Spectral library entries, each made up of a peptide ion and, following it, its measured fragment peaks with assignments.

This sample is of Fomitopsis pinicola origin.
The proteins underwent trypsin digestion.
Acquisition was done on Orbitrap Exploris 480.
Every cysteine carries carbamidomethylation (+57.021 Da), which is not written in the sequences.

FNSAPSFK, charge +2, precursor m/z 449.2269
120.08 100 "immonium F"; 124.17 3; 129.10 51 "y1-H2O"; 130.07 4; 136.08 5;
138.06 4; 141.10 3; 147.11 7 "y1"; 149.02 9; 149.98 3;
158.77 3; 159.09 3; 167.03 3; 175.12 13; 183.15 9;
187.14 3; 201.12 5; 217.10 8; 226.53 17; 226.56 36;
232.14 10; 233.16 15; 234.01 6; 245.09 3 "b2-NH3"; 262.12 4 "b2";
279.13 3; 287.86 4; 294.18 4 "y2"; 303.18 4; 322.19 3;
343.02 3; 344.17 3; 345.01 3; 354.95 3; 361.03 8;
362.02 4; 363.03 10; 375.16 3; 423.24 4; 430.82 3;
456.30 13; 478.27 23 "y4"; 536.21 4; 549.30 5 "y5"; 569.38 7;
572.32 21; 614.33 4; 636.32 21; 668.44 26; 685.39 4;
750.38 8 "y7"; 767.51 13
How sure: secure, 99%

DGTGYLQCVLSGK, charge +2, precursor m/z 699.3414
120.08 29; 120.97 10; 122.94 12; 129.10 39 "y1-H2O"; 136.08 46 "immonium Y";
141.07 12; 147.11 20 "y1"; 157.13 21; 159.09 52; 173.06 12 "b2";
174.40 10; 183.15 26; 185.13 20; 201.52 10; 204.13 21 "y2";
211.14 16; 213.08 13; 226.54 100; 226.57 62; 244.17 15;
256.09 11 "b3-H2O"; 291.17 33 "y3"; 313.12 17 "b4-H2O"; 386.24 14 "y4-H2O"; 404.25 25 "y4";
476.19 12; 663.35 21 "y6"; 791.41 22 "y7"; 811.51 16; 812.51 18;
840.96 11; 855.50 14; 904.17 11; 904.49 33 "y8"; 910.57 13;
1041.59 24
How sure: secure, 99%

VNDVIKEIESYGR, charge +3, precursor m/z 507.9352
120.08 18; 129.10 43; 130.09 13; 136.08 9 "immonium Y"; 147.54 5;
157.13 6; 169.10 7; 175.12 11 "y1"; 175.71 6; 185.13 16;
195.66 5; 197.13 7; 199.18 24; 226.55 100; 227.18 6;
229.99 6; 230.08 8; 298.21 7; 329.14 16 "b3"; 395.20 7 "y3";
482.23 13 "y4"; 491.26 16 "y8²⁺"; 611.28 12 "y5"; 717.41 18; 718.39 7;
724.36 11 "y6"; 790.41 33; 791.43 7; 830.50 14; 853.41 23 "y7";
903.50 8; 981.50 13 "y8"; 982.51 11; 1094.58 8 "y9"
How sure: secure, 99%

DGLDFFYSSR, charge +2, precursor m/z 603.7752
120.08 98 "immonium F"; 129.10 32; 136.08 31 "immonium Y"; 145.72 18; 173.06 19 "b2";
175.12 32 "y1"; 201.73 19; 226.53 91; 226.57 100; 244.09 20;
258.14 17 "a3"; 263.11 19 "int DF"; 286.15 20; 401.17 22 "b4"; 427.58 19;
512.25 39 "y4"; 659.32 54 "y5"; 667.36 23; 806.38 59 "y6"; 836.22 21;
921.41 57 "y7"
How sure: secure, 99%